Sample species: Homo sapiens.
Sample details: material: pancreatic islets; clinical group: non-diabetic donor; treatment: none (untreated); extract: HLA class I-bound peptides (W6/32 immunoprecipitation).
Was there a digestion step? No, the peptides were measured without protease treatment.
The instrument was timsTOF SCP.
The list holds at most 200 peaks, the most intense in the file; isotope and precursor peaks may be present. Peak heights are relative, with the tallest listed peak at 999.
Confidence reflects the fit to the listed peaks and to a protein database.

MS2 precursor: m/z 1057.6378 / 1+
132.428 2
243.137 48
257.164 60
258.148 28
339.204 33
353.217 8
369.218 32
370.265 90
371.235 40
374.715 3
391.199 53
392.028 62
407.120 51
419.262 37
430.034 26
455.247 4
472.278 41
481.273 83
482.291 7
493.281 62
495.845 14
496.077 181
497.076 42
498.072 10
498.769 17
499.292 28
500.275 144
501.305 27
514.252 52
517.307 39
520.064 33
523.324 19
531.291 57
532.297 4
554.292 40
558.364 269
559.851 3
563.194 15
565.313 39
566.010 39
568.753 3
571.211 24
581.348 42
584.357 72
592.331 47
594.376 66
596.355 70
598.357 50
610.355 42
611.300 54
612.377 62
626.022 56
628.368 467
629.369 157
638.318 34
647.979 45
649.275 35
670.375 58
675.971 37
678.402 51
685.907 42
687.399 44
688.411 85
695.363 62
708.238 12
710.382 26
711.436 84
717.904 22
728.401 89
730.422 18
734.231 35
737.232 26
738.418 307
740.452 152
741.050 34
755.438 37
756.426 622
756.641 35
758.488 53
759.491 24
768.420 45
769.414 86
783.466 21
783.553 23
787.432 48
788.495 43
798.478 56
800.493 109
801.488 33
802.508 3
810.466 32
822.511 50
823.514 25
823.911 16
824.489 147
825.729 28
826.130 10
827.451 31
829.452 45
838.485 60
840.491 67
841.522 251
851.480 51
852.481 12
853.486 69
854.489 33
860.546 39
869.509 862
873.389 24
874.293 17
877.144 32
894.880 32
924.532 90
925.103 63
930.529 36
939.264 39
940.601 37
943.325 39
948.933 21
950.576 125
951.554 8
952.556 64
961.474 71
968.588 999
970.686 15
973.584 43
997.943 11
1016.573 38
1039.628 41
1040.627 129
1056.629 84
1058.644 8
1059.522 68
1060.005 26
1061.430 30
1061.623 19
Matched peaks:
243.137,int(EL)
257.164,int(KQ)
258.148,b2
371.235,b3
472.278,a4
499.292,int(LEKQ)
500.275,b4
558.364,y5
610.355,b5-H2O
628.368,b5
629.369,b5 isotope
670.375,y6-NH3
687.399,y6
738.418,b6-H2O
756.426,b6
783.466,y7-NH3
800.493,y7
801.488,y7 isotope
841.522,a7
851.480,b7-H2O
852.481,b7-H2O isotope
869.509,b7
940.601,a8
950.576,b8-H2O
951.554,b8-NH3
968.588,b8
1039.628,prec-H2O
1040.627,prec-NH3
Top hit: KELEKQLVA (high)
Molecular formula: C47H84N12O15; Intensity explained: 52%; Backbone bonds with an ion: 7 of 8; Order not shown by the fragments: K1-E2